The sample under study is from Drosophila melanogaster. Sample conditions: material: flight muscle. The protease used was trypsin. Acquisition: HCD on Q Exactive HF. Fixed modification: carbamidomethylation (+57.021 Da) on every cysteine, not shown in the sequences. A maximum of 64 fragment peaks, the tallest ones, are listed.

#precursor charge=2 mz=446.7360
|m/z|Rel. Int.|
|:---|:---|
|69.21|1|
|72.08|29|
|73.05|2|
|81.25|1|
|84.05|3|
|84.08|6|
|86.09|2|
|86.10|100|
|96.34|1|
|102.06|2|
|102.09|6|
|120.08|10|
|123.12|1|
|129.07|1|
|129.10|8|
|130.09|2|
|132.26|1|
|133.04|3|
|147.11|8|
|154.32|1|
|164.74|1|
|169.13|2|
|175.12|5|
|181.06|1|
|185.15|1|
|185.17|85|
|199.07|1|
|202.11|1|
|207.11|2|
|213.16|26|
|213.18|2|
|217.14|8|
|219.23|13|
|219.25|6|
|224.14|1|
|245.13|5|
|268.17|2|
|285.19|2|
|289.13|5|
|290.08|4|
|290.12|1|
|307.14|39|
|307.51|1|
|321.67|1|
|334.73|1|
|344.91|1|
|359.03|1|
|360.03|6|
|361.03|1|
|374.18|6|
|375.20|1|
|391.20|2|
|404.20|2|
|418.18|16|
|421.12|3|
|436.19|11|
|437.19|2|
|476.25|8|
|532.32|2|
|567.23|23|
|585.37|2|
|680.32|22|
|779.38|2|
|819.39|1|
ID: LVIMECK
P(correct): 99%
Also possible: none found
Calculated mass: 891.4558 Da; Precursor mass error: +1.8 ppm; Explained intensity: 80%; Bonds covered: 6 of 6; Neutral mass: 891.457 Da
Fragment annotation:
147.11  y1 +K
307.14  y2 +C
436.19  y3 +E
567.23  y4 +M
680.32  y5 +I
779.38  y6 +V
213.16  b2 +LV
129.10  y1-H2O
130.09  y1-NH3
289.13  y2-H2O
290.12  y2-NH3
418.18  y3-H2O
185.17  a2
217.14  int. IM-CO
245.13  int. IM
290.08  int. EC
374.18  int. IME
421.12  int. MEC
72.08  imm(V)
84.05  imm(E-H2O)
84.08  imm(K-NH3)
86.10  imm(L/I)
102.06  imm(E)
133.04  imm(C(cam))